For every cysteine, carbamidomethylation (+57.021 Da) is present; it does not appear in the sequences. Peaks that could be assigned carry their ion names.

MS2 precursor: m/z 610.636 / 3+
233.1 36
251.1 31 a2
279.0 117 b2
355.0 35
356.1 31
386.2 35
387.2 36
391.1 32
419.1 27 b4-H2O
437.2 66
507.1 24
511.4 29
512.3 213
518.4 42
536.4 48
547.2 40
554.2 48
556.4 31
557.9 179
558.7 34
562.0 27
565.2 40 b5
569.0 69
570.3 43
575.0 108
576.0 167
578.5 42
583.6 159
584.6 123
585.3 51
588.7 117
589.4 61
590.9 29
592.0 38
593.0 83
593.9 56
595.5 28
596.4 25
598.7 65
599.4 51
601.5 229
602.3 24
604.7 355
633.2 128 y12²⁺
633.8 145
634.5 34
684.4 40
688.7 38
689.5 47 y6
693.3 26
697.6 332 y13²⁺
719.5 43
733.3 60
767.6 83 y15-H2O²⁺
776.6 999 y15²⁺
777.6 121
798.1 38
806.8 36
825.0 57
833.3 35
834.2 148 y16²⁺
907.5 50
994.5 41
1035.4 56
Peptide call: YDSAQGTYALADKVEAK (confidence 0.99)
Molecular formula: C80H124N20O29
Matched intensity: 34%
Organism: Eubacterium limosum
Measured neutral mass: 1828.886 Da

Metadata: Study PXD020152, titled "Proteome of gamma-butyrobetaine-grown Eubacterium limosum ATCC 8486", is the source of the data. Sample organism: Eubacterium limosum. Experimental condition: strain: ATCC 8486; genome: CP019962.1; material: cells; treatment: gamma-butyrobetaine as growth substrate; dose: 50 mM; medium: defined anaerobic low salt medium. Proteins were digested with trypsin. Data acquired on Orbitrap Fusion. Fragment masses are of low resolution, good to about 0.5 m/z.